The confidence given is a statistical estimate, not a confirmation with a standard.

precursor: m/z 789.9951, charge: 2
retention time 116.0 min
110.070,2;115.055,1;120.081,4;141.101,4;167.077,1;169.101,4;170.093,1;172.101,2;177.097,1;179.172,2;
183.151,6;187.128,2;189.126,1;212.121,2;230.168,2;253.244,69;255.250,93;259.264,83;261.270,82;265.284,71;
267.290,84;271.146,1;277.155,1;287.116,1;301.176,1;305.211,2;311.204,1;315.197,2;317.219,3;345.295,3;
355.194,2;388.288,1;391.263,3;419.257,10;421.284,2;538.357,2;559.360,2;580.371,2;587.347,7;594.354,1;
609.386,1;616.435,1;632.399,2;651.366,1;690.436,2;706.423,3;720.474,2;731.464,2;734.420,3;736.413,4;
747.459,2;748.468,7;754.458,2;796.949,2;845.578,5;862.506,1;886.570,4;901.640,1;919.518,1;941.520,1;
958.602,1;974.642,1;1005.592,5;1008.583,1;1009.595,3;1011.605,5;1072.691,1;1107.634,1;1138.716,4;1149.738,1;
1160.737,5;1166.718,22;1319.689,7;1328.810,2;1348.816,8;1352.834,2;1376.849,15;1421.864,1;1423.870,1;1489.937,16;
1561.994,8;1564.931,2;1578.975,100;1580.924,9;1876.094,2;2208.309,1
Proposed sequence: [TMTpro]-NPAFK[TMTpro]PILA
How sure: probable, 85%
Theoretical neutral mass: 1577.9790 Da
Error: -2.2 ppm
Bonds covered: 6 of 8
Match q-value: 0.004
Protein: Monofunctional C1-tetrahydrofolate synthase, mitochondrial (Mthfd1l, G3GU10)
Residues: 90-98
Organism: Cricetulus griseus
Precursor neutral mass: 1577.976 Da
Order not fixed by the main ion series: P2-A3, P6-I7
Labelled peaks: imm F at 120.081; a1 at 391.263; b1 at 419.257; b3 at 587.347; a4 at 706.423; b4 at 734.420; y5 at 845.578; a5 at 1138.716; y8 at 1160.737; b5 at 1166.718; b7 at 1376.849; b8 at 1489.937

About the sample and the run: Source species: Cricetulus griseus. Recorded for this sample: run type: fraction series; strain: CHO-K1 GS; material: cells; extract: tryptic peptides, high pH reversed-phase fraction; fraction: fraction 4. Proteolysis was carried out with trypsin. Spectra were acquired on timsTOF Pro.